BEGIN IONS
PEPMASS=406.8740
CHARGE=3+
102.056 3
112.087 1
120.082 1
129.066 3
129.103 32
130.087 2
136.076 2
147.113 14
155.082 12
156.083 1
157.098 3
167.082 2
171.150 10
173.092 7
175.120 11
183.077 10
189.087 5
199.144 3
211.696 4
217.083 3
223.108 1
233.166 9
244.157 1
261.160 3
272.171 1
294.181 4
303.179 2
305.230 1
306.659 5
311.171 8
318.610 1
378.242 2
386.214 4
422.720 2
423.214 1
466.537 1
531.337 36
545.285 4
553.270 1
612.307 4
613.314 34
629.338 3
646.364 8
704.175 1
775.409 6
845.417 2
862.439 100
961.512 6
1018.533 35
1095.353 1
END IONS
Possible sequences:
1. EAGVSEDTRVR: 99%
Chemical formula: C48H83N17O20
Calculated monoisotopic mass: 1217.6000 Da
Cleavages seen: 8 of 10
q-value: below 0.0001
Protein match: Small ribosomal subunit protein uS13 (rpsM, P20282)
Location: 36-46
Measured neutral mass: 1217.600 Da
Residues whose order the peaks leave open: T8-V10
Assigned peaks: 102.056 a1; 112.087 imm R-NH3; 129.066 int. AG; 129.103 int. GV-CO; 157.098 int. GV; 173.092 a2; 175.120 y1; 183.077 b2-H2O; 189.087 int. SE-CO; 217.083 int. SE; 422.720 y7-H2O^2; 423.214 y7-NH3^2; 531.337 y4; 545.285 y10^2; 629.338 y5-NH3; 646.364 y5; 775.409 y6; 845.417 y7-NH3; 862.439 y7; 961.512 y8; 1018.533 y9

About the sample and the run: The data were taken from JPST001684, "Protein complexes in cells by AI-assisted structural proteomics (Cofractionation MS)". The sample comes from Bacillus subtilis subsp. subtilis str. 168. Experimental condition: strain: 168. Proteins were digested with trypsin. The mass spectrometer was Q Exactive.